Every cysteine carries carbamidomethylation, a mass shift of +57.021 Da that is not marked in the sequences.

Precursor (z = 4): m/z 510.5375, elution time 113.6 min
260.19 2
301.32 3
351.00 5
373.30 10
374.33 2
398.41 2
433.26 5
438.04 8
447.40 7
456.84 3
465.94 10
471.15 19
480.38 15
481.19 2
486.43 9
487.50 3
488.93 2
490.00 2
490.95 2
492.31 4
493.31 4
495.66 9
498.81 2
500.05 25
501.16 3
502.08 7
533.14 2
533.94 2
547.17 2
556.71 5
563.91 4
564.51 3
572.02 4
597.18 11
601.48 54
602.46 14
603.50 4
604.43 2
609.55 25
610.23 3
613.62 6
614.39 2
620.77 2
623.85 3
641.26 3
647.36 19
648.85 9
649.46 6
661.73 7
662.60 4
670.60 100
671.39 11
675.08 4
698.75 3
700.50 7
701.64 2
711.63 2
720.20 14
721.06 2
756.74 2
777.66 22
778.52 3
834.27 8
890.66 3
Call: [Carbamyl]-GLIDHKREAEFVDLLIK
Reliability: low
Runners-up: GLIDHK[Carbamyl]REAEFVDLLIK [very low]
The peaks do not settle the modification site.
Peak assignments (best match): 260.19 = y_2, 373.30 = y_3, 374.33 = y_3 isotope, 486.43 = y_4, 487.50 = y_4 isotope, 597.18 = b_10^2+, 601.48 = y_5, 602.46 = y_5 isotope, 609.55 = y_15^3+, 647.36 = y_16^3+, 670.60 = b_11^2+, 700.50 = y_6, 701.64 = y_6 isotope, 720.20 = b_12^2+, 777.66 = b_13^2+, 890.66 = b_15^2+

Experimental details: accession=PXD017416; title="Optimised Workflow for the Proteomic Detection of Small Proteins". Sample from Bacillus subtilis subsp. subtilis str. 168. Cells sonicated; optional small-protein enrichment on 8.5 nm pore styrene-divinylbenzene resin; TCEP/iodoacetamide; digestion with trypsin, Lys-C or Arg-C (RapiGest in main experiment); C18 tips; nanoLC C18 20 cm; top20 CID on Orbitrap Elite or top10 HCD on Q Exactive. Proteolysis was carried out with trypsin. Fragmentation technique: CID. Fragment m/z values are accurate only to about 0.5.